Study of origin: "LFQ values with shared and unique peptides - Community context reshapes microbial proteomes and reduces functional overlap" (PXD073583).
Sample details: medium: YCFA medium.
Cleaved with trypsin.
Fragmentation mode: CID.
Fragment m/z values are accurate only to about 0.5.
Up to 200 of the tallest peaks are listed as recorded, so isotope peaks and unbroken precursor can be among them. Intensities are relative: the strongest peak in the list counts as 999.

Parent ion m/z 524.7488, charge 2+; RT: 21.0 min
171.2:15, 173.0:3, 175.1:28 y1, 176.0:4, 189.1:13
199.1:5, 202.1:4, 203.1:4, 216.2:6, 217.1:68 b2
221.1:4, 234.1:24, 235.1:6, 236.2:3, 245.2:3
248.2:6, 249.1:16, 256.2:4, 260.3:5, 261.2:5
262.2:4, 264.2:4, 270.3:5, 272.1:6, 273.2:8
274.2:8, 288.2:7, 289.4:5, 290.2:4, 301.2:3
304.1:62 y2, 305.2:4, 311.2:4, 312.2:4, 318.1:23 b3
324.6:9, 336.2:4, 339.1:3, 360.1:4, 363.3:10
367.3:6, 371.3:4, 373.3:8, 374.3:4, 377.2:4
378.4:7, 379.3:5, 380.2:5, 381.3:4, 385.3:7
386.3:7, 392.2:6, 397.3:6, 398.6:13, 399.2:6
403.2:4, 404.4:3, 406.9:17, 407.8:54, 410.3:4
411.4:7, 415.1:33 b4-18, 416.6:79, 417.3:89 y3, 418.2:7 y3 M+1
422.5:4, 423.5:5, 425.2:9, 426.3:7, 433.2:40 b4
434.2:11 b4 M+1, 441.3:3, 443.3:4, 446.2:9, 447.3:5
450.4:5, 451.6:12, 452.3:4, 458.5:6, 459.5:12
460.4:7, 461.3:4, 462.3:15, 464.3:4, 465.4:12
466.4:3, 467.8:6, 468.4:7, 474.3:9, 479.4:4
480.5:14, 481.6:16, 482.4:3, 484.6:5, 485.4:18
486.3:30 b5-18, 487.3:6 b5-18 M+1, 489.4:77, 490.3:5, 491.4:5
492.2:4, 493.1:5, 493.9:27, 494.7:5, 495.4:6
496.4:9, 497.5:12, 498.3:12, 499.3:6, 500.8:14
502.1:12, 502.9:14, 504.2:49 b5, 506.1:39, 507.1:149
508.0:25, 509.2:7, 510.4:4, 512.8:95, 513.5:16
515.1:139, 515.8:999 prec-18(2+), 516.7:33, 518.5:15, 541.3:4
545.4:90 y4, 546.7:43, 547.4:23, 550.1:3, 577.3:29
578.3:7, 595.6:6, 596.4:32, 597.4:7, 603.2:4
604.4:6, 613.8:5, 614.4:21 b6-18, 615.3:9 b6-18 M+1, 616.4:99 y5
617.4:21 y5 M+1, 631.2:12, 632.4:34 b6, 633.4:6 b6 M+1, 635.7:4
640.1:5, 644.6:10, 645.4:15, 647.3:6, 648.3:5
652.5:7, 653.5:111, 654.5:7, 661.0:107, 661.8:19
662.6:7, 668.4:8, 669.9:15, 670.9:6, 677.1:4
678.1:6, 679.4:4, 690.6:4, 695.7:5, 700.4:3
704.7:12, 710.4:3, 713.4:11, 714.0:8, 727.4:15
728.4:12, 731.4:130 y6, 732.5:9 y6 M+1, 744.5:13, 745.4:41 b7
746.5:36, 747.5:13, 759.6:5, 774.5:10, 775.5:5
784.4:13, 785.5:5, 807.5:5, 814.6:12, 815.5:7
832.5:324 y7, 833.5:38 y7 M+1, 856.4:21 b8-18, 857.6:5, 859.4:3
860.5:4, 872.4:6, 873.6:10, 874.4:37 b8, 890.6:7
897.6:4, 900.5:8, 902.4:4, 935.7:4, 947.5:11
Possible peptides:
1. TDTDAQLER	very high, 99%
Modifications: none; Molecular formula: C41H69N13O19; Error: -0.2 ppm; Intensity explained: 51%; Backbone bonds with an ion: 7 of 8; From protein: Arabinogalactan oligomer / maltooligosaccharide transport system substrate-binding protein (SAMN02745229_03142, A0A1M6BE07); Location: 358-366; Organism: Butyrivibrio fibrisolvens; Stretches of unproven order: T1-D2